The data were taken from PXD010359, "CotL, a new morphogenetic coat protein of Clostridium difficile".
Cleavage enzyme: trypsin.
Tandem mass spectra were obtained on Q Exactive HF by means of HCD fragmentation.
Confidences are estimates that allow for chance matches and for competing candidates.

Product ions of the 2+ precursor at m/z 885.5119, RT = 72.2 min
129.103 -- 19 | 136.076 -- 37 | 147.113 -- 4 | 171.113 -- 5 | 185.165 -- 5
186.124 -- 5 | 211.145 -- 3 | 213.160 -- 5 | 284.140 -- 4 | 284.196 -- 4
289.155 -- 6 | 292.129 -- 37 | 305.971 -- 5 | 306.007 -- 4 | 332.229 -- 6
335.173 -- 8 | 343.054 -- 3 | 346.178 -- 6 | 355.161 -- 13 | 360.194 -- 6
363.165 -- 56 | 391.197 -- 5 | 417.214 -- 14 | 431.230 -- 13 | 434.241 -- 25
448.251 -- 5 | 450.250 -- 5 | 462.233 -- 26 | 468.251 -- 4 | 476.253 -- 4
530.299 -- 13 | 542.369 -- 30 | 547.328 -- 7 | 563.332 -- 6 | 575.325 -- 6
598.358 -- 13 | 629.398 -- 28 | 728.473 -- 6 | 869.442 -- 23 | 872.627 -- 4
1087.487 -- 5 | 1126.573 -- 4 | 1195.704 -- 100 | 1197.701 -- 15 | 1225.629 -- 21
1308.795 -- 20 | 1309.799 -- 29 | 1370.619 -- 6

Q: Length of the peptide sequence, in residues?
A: 16 residues long.

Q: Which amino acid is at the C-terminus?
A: That is lysine (K).

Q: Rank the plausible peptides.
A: AGYAVLPEQLVSPIK(+57.02)K (90%)

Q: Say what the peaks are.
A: 129.103 (y_1-H2O) | 136.076 (imm(Y)) | 147.113 (y_1) | 171.113 (internal AV) | 185.165 (internal VL-CO) | 211.145 (internal LP) | 213.160 (internal VL) | 284.196 (internal AVL) | 292.129 (b_3) | 332.229 (y_2) | 335.173 (a_4) | 355.161 (internal PEQ) | 363.165 (b_4) | 391.197 (internal GYAV) | 434.241 (a_5) | 462.233 (b_5) | 542.369 (y_4) | 547.328 (a_6) | 575.325 (b_6) | 598.358 (y_10++) | 629.398 (y_5) | 728.473 (y_6) | 1195.704 (y_10) | 1308.795 (y_11) | 1309.799 (y_11 isotope)

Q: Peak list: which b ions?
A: b3, b4, b5 and b6.

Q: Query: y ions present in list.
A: y1, y2, y4, y5, y6, y10 and y11.

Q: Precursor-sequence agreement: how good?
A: Theory gives m/z 885.5116; the error is then +0.3 ppm.

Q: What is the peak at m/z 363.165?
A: The ion b_4 accounts for m/z 363.165: the first 4 residues (AGYA), charge 1+.